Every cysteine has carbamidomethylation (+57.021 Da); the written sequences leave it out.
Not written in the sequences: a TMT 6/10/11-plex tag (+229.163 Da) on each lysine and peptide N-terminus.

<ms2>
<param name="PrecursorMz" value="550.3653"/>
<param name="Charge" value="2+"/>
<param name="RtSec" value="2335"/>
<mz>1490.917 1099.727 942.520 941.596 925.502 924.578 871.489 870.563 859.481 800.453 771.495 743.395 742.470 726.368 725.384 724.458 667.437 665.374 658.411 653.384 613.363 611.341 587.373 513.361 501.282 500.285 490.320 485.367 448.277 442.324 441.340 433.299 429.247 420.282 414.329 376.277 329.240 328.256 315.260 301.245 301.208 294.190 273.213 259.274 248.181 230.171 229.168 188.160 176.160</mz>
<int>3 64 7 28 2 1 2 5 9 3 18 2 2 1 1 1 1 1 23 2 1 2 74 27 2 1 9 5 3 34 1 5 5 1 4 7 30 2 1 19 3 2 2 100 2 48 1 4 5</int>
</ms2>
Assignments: 376.28 = y1; 433.30 = y2; 490.32 = y3; 587.37 = y4; 294.19 = y4++; 658.41 = y5; 771.50 = y6; 329.24 = b1; 442.32 = b2; 513.36 = b3; 667.44 = b5; 724.46 = b6; 301.25 = a1; 414.33 = a2; 485.37 = a3; 1099.73 = prec; 230.17 = whole tag
Interpretation: VLAPGGK
Probability correct: 0.99
Mods: only the fixed ones | Monoisotopic mass: 1098.7167 Da | Error: -0.6 ppm | Explained intensity: 64% | Organism: Bacillus subtilis | Stretches of unproven order: none

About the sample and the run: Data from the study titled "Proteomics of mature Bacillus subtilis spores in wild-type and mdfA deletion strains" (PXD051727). The origin of the sample is Bacillus subtilis PY79. Sample details: strain: PY79; material: mature spores; extract: high pH reversed-phase peptide fraction; fraction: 6. The sample was digested using trypsin. Mass spectrometer: Orbitrap Fusion.